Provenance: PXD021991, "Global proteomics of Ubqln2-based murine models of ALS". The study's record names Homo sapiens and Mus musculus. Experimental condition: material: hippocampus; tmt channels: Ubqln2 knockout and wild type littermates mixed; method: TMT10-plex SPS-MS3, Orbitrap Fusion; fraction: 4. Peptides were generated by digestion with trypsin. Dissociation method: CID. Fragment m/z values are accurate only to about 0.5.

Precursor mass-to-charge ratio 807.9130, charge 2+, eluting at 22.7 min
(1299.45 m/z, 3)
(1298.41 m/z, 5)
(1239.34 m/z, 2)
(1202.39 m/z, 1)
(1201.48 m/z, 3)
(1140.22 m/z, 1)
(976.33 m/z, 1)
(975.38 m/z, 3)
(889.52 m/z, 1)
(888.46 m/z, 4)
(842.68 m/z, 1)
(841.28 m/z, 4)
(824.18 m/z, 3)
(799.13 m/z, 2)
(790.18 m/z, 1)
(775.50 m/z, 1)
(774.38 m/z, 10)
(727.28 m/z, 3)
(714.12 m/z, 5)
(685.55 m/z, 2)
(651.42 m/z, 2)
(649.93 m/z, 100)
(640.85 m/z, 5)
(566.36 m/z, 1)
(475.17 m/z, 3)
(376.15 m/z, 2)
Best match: TSGAPPESNPSDVK(+229.16) [99%]
Modified residues: a TMT 6/10/11-plex tag on K14
Formula: C65[13C]4H112N17[15N]O26
Monoisotopic mass: 1613.8100 Da
Mass error: +0.9 ppm
Share of listed intensity explained: 95%
Backbone bonds with an ion: 9 of 13
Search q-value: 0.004
Protein: Neurofascin (Nfasc, Q810U3)
Organism: Mus musculus
Neutral mass: 1613.811 Da
Residues the ladder does not order: T1-S2, P6-E7, P10-D12
Interpreted peaks: y1 = 376.15, y2 = 475.17, y10-H2O^2+ = 640.85, y10^2+ = 649.93, y11^2+ = 685.55, y12^2+ = 714.12, b8 = 727.28, y5 = 774.38, y5 M+1 = 775.50, b9-NH3 = 824.18, b9 = 841.28, y6 = 888.46, y6 M+1 = 889.52, y7 = 975.38, y7 M+1 = 976.33, y9 = 1201.48, y9 M+1 = 1202.39, b13 = 1239.34, y10 = 1298.41, y10 M+1 = 1299.45